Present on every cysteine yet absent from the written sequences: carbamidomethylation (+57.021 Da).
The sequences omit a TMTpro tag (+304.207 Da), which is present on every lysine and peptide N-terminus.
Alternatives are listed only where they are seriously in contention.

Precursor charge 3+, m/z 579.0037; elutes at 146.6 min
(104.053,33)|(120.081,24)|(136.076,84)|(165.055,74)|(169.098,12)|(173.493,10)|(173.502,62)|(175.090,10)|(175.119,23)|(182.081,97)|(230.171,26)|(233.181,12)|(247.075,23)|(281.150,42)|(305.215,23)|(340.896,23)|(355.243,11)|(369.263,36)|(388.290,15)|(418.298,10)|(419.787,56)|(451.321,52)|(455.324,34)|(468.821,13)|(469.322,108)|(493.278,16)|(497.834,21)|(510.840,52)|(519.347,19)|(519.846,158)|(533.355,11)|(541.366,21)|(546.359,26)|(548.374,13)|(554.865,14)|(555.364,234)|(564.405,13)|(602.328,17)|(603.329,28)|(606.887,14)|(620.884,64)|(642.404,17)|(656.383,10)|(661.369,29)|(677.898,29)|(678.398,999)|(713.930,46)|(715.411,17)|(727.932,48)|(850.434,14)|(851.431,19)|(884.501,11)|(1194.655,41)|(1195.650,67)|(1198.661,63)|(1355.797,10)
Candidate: KTVTAMDVVY
Match confidence: 0.99
Chemical formula: C66[13C]14H133N13[15N]4O22S | Monoisotopic mass: 1733.9883 Da | Share of listed intensity explained: 69% | Bonds covered: 9 of 9 | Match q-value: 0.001 | Observed mass: 1733.989 Da | Termini: one end was not made by the enzyme | Order not shown by the fragments: none
Explained peaks: imm(M) = 104.053, imm(Y) = 136.076, y1 = 182.081, int(MD) = 247.075, y2 = 281.150, cleaved tag = 305.215, b1++ = 369.263, b2++ = 419.787, b3++ = 469.322, b4-H2O++ = 510.840, b4++ = 519.846, b5-H2O++ = 546.359, b5++ = 555.364, b6++ = 620.884, b7++ = 678.398, b8++ = 727.932, b7 = 1355.797

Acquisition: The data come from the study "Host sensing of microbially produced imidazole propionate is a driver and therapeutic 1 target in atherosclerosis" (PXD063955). Biological source: Mus musculus. enzyme=trypsin. The fragmentation method was HCD, and the measurements were made on Orbitrap Fusion.